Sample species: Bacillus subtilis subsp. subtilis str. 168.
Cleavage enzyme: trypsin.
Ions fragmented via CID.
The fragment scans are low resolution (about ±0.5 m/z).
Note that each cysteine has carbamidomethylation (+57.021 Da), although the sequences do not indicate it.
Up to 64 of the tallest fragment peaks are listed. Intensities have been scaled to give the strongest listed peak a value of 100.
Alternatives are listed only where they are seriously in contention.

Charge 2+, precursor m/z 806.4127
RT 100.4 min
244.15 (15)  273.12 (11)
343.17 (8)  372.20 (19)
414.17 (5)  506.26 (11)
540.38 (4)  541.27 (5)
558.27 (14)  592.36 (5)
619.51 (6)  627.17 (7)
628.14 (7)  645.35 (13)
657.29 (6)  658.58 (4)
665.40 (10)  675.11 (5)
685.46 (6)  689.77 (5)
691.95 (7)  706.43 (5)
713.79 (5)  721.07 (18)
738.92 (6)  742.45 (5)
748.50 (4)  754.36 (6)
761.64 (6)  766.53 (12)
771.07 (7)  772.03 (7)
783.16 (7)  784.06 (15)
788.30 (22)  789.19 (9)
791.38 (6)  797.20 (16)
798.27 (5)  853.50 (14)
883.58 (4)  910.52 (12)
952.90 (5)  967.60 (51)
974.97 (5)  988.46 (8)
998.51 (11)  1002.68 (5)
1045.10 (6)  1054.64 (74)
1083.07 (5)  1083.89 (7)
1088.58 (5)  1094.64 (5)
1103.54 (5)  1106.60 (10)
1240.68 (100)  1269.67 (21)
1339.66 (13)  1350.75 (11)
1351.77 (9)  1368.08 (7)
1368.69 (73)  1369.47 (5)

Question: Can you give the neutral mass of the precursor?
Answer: M = (m/z − 1.00728) × 2 = 1610.811 Da.

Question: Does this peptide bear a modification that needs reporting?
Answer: No, none.

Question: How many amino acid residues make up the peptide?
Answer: 15 amino acid residues.

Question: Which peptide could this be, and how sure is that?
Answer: NSAVWSGGSFIYVPK (99%)

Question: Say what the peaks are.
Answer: 244.15 y2 | 273.12 b3 | 343.17 y3 | 372.20 b4 | 506.26 y4 | 540.38 b5-H2O | 541.27 b5-NH3 | 558.27 b5 | 619.51 y5 | 645.35 b6 | 685.46 b7-NH3 | 742.45 b8-NH3 | 748.50 y6-H2O | 766.53 y6 | 797.20 p-H2O(2+) | 853.50 y7 | 910.52 y8 | 967.60 y9 | 1054.64 y10 | 1088.58 b11-H2O | 1106.60 b11 | 1240.68 y11 | 1269.67 b12 | 1339.66 y12 | 1350.75 b13-H2O | 1351.77 b13-H2O+i | 1368.69 b13

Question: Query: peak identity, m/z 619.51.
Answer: The peak at m/z 619.51 is assigned to y5, which represents the last 5 residues (IYVPK), charge 1+.

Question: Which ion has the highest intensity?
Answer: That's y11 at m/z 1240.68, in other words the last 11 residues (WSGGSFIYVPK), charge 1+.